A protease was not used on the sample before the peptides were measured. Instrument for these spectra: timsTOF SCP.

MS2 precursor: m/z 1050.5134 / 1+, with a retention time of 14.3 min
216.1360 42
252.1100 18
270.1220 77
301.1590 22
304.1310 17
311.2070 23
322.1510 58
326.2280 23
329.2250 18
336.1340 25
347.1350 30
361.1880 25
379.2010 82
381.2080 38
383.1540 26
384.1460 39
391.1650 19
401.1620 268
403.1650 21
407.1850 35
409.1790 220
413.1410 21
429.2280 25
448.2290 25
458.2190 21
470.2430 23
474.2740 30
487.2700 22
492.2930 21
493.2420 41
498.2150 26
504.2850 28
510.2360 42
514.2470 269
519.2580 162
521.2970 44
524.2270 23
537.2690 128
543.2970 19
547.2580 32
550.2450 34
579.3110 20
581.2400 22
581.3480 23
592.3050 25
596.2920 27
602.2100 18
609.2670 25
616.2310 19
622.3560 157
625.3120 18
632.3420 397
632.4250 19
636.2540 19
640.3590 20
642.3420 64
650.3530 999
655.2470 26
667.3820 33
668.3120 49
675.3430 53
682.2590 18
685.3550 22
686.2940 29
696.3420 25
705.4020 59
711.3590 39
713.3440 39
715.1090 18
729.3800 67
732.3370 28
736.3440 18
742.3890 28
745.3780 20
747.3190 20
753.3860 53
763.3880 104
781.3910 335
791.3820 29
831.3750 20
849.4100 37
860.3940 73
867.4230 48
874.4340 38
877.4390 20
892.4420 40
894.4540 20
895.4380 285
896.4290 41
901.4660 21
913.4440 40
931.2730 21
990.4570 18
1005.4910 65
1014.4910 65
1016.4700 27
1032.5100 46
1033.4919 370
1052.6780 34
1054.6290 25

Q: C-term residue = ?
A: Histidine, symbol H.

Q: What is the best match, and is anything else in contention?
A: GTYSKIMNH - confident, 99%

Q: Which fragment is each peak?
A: 216.1360 internal-SK, 252.1100 y2-18, 270.1220 y2, 311.2070 internal-SKI-18, 329.2250 internal-SKI, 361.1880 internal-YSK-18, 379.2010 internal-YSK, 383.1540 y3-18, 391.1650 b4-18, 401.1620 y3, 409.1790 b4, 487.2700 internal-KIMN, 514.2470 y4, 519.2580 b5-18, 537.2690 b5, 622.3560 a6, 625.3120 y5-17, 632.3420 b6-18, 642.3420 y5, 650.3530 b6, 711.3590 y6-18, 729.3800 y6, 763.3880 b7-18, 781.3910 b7, 874.4340 y7-18, 877.4390 b8-18, 892.4420 y7, 895.4380 b8, 896.4290 b8 isotope, 1032.5100 precursor-18, 1033.4919 precursor-17

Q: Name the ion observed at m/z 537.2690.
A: m/z 537.2690, ion b5, the first 5 residues (GTYSK), charge 1+.